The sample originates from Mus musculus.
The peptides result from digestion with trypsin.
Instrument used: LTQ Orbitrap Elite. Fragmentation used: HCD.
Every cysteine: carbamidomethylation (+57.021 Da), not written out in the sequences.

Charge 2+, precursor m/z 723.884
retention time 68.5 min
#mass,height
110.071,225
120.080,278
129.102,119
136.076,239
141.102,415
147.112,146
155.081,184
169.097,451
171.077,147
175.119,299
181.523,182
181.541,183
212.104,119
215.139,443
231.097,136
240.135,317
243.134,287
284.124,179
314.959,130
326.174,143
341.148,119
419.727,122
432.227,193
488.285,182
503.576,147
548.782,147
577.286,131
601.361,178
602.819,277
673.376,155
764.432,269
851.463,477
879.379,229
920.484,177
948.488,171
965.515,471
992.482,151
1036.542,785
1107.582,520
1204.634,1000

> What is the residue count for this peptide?
13 amino acid residues.

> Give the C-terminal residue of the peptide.
Arginine (R)

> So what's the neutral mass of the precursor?
Result 1445.753 Da; calc: (m/z − 1.00728) × 2.

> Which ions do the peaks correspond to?
| m/z | ion |
|---|---|
| 175.12 | y1 +R |
| 488.29 | y4 +LAE |
| 764.43 | y6 +YL |
| 851.46 | y7 +S |
| 965.52 | y8 +N |
| 1036.54 | y9 +A |
| 1107.58 | y10 +A |
| 1204.63 | y11 +P |
| 602.82 | y11^2+ |
| 243.13 | b2 +IE |
| 948.49 | y8-NH3 |
| 215.14 | a2 |
| 141.10 | internal PA-CO |
| 169.10 | internal PA |
| 240.14 | internal PAA |
| 136.08 | Imm-Y |

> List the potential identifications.
IEPAANSYLLAER (prob. 99%)

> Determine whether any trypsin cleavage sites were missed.
None.

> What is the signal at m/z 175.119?
Peak at m/z 175.119, assigned y1: the last residue (R), charge 1+.

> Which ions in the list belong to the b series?
b2.